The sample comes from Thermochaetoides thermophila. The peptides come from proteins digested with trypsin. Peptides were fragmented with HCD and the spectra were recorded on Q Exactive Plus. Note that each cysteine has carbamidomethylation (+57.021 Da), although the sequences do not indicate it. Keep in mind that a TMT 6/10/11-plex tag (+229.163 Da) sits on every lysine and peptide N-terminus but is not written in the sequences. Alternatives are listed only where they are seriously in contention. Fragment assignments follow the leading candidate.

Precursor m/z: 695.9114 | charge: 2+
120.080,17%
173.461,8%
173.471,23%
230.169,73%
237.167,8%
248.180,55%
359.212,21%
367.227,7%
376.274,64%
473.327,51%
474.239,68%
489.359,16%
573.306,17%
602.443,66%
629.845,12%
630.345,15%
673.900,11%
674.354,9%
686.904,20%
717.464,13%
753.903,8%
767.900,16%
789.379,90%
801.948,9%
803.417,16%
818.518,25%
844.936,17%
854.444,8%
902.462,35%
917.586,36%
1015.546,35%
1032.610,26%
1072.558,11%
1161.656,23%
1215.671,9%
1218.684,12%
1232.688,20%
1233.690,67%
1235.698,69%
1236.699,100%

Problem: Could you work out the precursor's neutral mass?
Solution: 1389.808 Da, the result of (m/z minus 1.00728) times 2.

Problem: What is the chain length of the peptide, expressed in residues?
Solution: Peptide length = 8 residues.

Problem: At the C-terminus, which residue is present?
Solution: Lysine, symbol K.

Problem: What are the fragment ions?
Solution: 376.27 (y1), 489.36 (y2), 602.44 (y3), 717.46 (y4), 818.52 (y5), 917.59 (y6), 1032.61 (y7), 359.21 (b1), 474.24 (b2), 573.31 (b3), 674.35 (b4), 789.38 (b5), 902.46 (b6), 1015.55 (b7), 686.90 (p-H2O²⁺), 230.17 (tag ion)

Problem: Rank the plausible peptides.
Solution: EDVTDLLK (prob. 99%)

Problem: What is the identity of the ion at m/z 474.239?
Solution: That peak, m/z 474.239, is b2: the first 2 residues (ED), charge 1+.